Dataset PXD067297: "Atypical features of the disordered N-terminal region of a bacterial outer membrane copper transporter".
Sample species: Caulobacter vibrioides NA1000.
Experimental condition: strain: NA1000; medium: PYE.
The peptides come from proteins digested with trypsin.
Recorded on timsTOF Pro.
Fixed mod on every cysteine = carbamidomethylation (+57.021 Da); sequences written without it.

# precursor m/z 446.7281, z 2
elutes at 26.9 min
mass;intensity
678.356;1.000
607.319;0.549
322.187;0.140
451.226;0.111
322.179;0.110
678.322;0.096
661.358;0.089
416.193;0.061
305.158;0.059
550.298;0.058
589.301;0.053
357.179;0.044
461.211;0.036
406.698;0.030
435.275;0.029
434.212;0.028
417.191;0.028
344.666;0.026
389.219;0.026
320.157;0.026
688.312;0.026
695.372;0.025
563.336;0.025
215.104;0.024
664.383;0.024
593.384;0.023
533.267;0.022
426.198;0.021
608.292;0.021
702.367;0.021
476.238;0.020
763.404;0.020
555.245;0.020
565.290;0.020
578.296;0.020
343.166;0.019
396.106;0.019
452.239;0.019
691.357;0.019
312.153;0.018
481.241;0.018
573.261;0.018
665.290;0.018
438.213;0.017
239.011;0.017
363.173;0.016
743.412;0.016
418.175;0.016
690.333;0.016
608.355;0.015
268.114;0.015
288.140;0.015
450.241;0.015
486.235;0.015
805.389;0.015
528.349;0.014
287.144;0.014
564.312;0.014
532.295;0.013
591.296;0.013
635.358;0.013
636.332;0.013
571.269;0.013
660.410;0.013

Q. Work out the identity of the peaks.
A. y2 (322.187), y3 (451.226), y4 (550.298), y5 (607.319), y6 (678.356), y7²⁺ (389.219), b2 (215.104), b4 (343.166), b6 (571.269), y2-NH3 (305.158), y3-NH3 (434.212), y4-H2O (532.295), y4-NH3 (533.267), y5-H2O (589.301), prec-NH3²⁺ (438.213), internal AGVE (357.179)

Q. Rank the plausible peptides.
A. DVAGVEFR
Confidence: very high